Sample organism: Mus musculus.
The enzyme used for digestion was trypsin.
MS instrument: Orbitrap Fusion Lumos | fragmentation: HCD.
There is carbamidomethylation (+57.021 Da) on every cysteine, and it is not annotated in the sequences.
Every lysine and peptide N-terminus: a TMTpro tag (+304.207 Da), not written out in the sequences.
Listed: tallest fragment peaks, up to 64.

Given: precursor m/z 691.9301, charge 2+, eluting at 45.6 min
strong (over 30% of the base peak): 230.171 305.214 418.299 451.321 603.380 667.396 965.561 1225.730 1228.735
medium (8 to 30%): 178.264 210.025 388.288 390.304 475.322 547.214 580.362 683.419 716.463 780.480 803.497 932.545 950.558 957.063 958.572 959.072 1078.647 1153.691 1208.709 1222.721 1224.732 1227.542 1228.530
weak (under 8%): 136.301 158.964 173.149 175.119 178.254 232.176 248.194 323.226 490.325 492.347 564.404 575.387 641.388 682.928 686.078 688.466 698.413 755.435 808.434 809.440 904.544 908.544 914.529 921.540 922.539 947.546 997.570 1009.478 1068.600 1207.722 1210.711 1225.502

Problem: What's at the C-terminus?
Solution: Lysine [K].

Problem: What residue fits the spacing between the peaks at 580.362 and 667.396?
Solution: The step is 87.034; serine (S) has residue mass 87.032 and matches it.

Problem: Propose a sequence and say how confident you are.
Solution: IGQLSEK
Confidence in the match: fairly high, 85%
Also possible: LGQLSEK - very low, 15%
These differ only by I and L, which have the same mass.

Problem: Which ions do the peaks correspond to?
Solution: y1 = 451.321, y2 = 580.362, y3 = 667.396, y4 = 780.480, y5 = 908.544, y6 = 965.561, b1 = 418.299, b2 = 475.322, b3 = 603.380, b4 = 716.463, b5 = 803.497, b6 = 932.545, y6-H2O = 947.546, b6-H2O = 914.529, a1 = 390.304, a3 = 575.387, a4 = 688.466, a6 = 904.544, prec-H2O^2+ = 682.928, prec-NH3^2+ = 683.419, whole tag = 305.214

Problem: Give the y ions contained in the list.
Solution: y1, y2, y3, y4, y5 and y6.

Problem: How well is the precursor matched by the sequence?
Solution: Compared with the calculated m/z (691.9286), the error amounts to +2.2 ppm.

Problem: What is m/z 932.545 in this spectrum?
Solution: m/z 932.545 is b6: the first 6 residues (IGQLSE), charge 1+.